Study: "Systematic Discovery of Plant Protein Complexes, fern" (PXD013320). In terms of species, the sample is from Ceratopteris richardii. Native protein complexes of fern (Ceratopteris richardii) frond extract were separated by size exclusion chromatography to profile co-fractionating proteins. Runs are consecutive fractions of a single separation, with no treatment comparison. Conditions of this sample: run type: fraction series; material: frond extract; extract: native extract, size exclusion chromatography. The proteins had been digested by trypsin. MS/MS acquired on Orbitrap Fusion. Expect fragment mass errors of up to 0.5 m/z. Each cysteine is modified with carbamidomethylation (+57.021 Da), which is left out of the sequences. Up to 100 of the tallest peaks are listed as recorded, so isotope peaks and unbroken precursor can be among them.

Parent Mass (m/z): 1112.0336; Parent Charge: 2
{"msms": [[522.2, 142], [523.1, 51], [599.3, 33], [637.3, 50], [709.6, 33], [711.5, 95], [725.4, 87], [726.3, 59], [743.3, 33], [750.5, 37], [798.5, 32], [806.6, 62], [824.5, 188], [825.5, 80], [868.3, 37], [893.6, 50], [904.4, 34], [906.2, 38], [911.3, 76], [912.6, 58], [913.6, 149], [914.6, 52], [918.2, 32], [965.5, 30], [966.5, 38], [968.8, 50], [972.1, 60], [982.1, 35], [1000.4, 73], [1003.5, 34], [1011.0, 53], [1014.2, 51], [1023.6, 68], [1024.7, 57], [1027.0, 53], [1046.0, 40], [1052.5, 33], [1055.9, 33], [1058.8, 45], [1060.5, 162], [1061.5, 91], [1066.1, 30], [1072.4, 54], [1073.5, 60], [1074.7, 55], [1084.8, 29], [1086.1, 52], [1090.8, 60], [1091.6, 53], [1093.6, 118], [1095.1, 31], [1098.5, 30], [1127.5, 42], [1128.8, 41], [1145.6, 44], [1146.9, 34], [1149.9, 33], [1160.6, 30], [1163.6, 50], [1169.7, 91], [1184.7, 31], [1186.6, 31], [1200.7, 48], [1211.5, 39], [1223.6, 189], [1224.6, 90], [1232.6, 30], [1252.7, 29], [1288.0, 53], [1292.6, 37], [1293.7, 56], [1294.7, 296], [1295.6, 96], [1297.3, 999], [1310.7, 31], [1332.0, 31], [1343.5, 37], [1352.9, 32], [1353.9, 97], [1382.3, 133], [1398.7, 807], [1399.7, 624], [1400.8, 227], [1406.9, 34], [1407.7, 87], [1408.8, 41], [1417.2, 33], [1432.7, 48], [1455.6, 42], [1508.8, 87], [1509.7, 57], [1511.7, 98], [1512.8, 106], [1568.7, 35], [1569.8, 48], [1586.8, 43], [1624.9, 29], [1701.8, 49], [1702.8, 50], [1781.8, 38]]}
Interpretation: VNDLSGETIAYFYLDPYSR (99%)
Chemical formula: C102H147N23O33; Theoretical neutral mass: 2222.0532 Da; Error: -0.2 ppm; Species: Ceratopteris richardii; Observed mass: 2222.053 Da
Assigned peaks: y4+ 522.2, y4+ isotope 523.1, y5+ 637.3, y6+ 750.5, b8-H2O+ 798.5, y7+ 913.6, y7+ isotope 914.6, y8+ 1060.5, y8+ isotope 1061.5, b11-H2O+ 1145.6, b11+ 1163.6, y9+ 1223.6, y9+ isotope 1224.6, b12-H2O+ 1292.6, b12-NH3+ 1293.7, y10+ 1294.7, y10+ isotope 1295.6, b12+ 1310.7, y11+ 1407.7, y11+ isotope 1408.8, b13-H2O+ 1455.6, y12+ 1508.8, y12+ isotope 1509.7, b14-NH3+ 1569.8, b14+ 1586.8, b15+ 1701.8, b15+ isotope 1702.8